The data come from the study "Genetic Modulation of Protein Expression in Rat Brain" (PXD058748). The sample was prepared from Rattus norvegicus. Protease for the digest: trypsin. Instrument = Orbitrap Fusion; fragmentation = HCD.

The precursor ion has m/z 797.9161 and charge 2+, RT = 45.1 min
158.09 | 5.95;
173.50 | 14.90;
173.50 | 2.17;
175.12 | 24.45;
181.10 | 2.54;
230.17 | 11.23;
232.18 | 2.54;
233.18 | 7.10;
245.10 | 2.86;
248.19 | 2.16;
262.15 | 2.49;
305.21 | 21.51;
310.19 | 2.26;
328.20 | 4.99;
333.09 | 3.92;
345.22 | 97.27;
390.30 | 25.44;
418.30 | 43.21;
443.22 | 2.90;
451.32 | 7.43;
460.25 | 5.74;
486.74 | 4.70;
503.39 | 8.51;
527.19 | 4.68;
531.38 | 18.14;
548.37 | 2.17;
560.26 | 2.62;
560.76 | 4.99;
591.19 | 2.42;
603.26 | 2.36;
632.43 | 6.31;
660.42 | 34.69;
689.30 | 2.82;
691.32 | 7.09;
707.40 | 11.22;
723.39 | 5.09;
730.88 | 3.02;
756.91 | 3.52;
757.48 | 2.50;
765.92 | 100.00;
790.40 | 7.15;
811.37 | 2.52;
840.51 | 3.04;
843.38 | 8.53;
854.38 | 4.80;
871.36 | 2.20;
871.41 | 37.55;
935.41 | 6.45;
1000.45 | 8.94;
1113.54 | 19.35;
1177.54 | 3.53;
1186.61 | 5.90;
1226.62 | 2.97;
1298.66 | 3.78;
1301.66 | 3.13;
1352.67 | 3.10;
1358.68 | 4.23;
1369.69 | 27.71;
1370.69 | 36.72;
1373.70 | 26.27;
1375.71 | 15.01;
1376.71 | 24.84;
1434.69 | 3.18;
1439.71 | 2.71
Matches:
- (+304.21)-IIEPM(+15.99)AC(+57.02)DGLR, 0.99
Mods: a TMTpro tag on the N-terminus, oxidation on M5 and carbamidomethylation on C7; Elemental formula: C61[13C]7H116N16[15N]2O21S2; Monoisotopic mass: 1593.8179 Da; Mass error: -0.2 ppm; Share of listed intensity explained: 64%; Cleavages seen: 8 of 10; Stretches of unproven order: A6-C7, G9-L10
Ion assignments: y1 +R = 175.12, y3 +GL = 345.22, y4 +D = 460.25, y6 +AC(+57.02) = 691.32, y8 +PM(+15.99) = 935.41, y10 +IE = 1177.54, b1 +(+304.21)-I = 418.30, b2 +I = 531.38, b3 +E = 660.42, b4 +P = 757.48, y1-NH3 = 158.09, y3-NH3 = 328.20, y4-NH3 = 443.22, y5-NH3 = 603.26, y8-CH4SO = 871.41, y9-CH4SO = 1000.45, y10-CH4SO = 1113.54, b5-CH4SO = 840.51, b8-CH4SO = 1186.61, a1 = 390.30, a2 = 503.39, a3 = 632.43, prec-CH4SO++ = 765.92, internal C(+57.02)DG = 333.09, internal PM(+15.99)AC(+57.02)D = 591.19, whole tag = 305.21